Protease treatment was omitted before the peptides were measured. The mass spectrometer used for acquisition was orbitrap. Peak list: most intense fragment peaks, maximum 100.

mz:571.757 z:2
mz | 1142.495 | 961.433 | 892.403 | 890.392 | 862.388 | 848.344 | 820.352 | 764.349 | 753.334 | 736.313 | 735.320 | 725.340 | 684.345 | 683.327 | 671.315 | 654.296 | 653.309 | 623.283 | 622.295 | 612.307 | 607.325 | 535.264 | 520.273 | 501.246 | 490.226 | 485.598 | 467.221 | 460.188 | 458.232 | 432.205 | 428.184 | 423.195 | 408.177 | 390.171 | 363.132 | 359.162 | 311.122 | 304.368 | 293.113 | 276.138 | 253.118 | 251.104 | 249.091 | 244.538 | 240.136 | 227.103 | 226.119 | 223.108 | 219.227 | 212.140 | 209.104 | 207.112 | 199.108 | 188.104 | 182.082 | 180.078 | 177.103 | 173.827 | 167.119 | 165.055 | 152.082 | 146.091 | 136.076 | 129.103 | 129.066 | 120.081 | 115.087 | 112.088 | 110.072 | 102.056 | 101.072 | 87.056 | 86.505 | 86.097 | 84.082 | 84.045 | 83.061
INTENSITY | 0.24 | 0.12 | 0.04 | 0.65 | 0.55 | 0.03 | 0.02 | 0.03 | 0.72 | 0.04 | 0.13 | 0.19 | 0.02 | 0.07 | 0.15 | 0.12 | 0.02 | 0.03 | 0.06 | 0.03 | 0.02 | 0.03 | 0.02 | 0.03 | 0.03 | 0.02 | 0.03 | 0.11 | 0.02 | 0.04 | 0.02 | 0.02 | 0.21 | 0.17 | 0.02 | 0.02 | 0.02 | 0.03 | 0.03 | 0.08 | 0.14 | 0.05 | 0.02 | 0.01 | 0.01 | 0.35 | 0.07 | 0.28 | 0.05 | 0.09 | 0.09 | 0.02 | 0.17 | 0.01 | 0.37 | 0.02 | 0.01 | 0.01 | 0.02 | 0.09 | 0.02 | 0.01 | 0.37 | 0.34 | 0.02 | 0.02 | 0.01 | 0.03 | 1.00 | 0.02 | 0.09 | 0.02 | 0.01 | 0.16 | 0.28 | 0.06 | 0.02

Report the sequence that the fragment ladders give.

The neutral mass of the precursor (m/z 571.757, 2+) is 1141.499 Da.

y ladder from the C-terminus, baseline water + proton = 19.018:
y1 182.082: +163.064 = Y
y2 253.118: +71.036 = A
y3 390.171: +137.053 = H
y? 764.349: +374.178 = a stretch that the mass alone does not identify
y? 892.403: +128.054 = Q
Difference between MH+ and the last y ion: 250.10 = a gap that fits S + Y (order open)

With a proton (1.007) as the starting point, the b ladder from the N-terminus reads:
b2 251.104: +250.097 = a gap that fits C + F, or S + Y (order open)
b4 535.264: +284.160 = a gap that fits Q + R (order open)
b5 622.295: +87.031 = S
b6 753.334: +131.039 = M
b7 890.392: +137.058 = H
b8 961.433: +71.041 = A
Remaining mass between the last b ion and MH+ - H2O: 163.06 = Y

From b 535.264, y 764.349 and the neutral mass: 156.10 = R

What the steps support is <250.097>QRSMHAY; they leave the rest open.

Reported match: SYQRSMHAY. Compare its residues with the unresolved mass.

250.097 = SY (calculated 250.095)
Total: 1141.497 Da calculated, 1141.499 Da from the precursor.

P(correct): 0.99
Matched peaks:
84.05: imm Q-NH3
101.07: imm Q
110.07: imm H
112.09: imm R-NH3
136.08: imm Y
182.08: y1
209.10: internal HA
223.11: a2
251.10: b2
253.12: y2
390.17: y3
535.26: b4
622.30: b5
725.34: a6
735.32: b6-H2O
736.31: b6-NH3
753.33: b6
764.35: y6
890.39: b7
892.40: y7
961.43: b8